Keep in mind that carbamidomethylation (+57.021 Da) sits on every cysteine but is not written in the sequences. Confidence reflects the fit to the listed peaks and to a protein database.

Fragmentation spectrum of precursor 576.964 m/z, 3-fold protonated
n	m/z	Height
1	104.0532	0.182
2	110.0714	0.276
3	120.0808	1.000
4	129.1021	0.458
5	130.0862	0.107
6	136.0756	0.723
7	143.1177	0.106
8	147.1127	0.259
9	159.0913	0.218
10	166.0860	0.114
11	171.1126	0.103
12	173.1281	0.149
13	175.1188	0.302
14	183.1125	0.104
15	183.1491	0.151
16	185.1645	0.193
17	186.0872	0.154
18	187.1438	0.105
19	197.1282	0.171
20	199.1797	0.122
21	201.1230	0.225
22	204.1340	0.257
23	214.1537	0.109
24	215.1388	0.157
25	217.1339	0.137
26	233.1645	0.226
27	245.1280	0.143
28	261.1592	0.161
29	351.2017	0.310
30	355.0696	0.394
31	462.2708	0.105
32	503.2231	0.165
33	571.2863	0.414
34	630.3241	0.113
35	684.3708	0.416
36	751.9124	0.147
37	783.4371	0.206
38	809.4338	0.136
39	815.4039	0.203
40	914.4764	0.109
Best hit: QIAPGYGQMVLGYFGK, very high, 99%
Elemental formula: C81H121N19O21S
Matched intensity: 59%
Bond coverage: 8 of 15
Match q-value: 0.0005
Labelled peaks: 120.0808: imm F; 136.0756: imm Y; 129.1021: y1-H2O; 684.3708: y6; 571.2863: y5; 351.2017: y3; 147.1127: y1; 204.1340: y2; 783.4371: y7; 815.4039: b8; 104.0532: imm M; 503.2231: int PGYGQ; 186.0872: int GQ; 630.3241: b6; 914.4764: y8; 214.1537: a2; 130.0862: y1-NH3; 143.1177: int LG-CO; 171.1126: int LG

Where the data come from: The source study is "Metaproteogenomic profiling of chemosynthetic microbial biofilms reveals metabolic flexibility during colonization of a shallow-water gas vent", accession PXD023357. Protease for the digest: trypsin.